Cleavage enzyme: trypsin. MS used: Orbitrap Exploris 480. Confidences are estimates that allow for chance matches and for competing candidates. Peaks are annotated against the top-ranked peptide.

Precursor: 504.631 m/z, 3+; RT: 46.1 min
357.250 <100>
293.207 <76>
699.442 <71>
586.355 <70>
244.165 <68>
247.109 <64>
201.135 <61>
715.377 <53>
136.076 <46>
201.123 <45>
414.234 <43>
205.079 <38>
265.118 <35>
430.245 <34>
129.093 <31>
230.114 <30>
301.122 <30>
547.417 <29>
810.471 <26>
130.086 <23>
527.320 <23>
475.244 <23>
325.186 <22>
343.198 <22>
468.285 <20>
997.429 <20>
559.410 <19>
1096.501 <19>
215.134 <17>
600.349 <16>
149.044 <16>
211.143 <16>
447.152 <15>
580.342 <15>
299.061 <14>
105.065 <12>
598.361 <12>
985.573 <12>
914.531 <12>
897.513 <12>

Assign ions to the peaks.
357.250 y3; 586.355 y5; 699.442 y6; 914.531 y8; 985.573 y9; 343.198 b3; 414.234 b4; 527.320 b5; 598.361 b6; 130.086 y1-NH3; 468.285 y4-NH3; 810.471 y7-NH3; 897.513 y8-NH3; 325.186 b3-H2O; 580.342 b6-H2O

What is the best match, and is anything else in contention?
LTQALASQLTQPIK
Confidence: high
Runners-up: none close